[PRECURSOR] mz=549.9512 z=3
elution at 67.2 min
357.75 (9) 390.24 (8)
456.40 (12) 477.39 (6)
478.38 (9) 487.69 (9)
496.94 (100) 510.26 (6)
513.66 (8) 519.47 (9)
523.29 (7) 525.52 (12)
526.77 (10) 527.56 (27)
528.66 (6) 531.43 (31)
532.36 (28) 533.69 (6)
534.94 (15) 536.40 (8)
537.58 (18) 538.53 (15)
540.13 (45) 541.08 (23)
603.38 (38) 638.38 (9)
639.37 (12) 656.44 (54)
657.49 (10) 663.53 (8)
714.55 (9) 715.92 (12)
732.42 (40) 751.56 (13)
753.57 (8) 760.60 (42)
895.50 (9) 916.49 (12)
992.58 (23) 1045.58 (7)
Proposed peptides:
- KGLDIEPYEFTHAK	99%
Molecular formula: C76H114N18O23 | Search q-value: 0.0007 | Protein: F-actin-capping protein subunit alpha (CAP1, P28495) | Protein positions: 92-105 | Observed mass: 1646.832 Da | Residues the ladder does not order: G2-E6, T11-H12, A13-K14
Annotation:
y8^2+ 496.94
b6 656.44
y13^2+ 760.60
y6 732.42
y5 603.38
y8 992.58
b13^2+ or y13-H2O^2+ 751.56
b8 916.49
y4 456.40
b12^2+ 715.92
b6-NH3 639.37
b6 isotope 657.49
y7 895.50
b6-H2O or b11-H2O^2+ 638.38
b7 753.57
b9 1045.58
b9^2+ 523.29
b5-NH3 510.26

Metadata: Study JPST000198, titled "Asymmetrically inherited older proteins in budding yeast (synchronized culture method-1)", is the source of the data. Sample source (organism): Saccharomyces cerevisiae. The sample was digested using trypsin. Instrument | LTQ Orbitrap. Expect fragment mass errors of up to 0.5 m/z.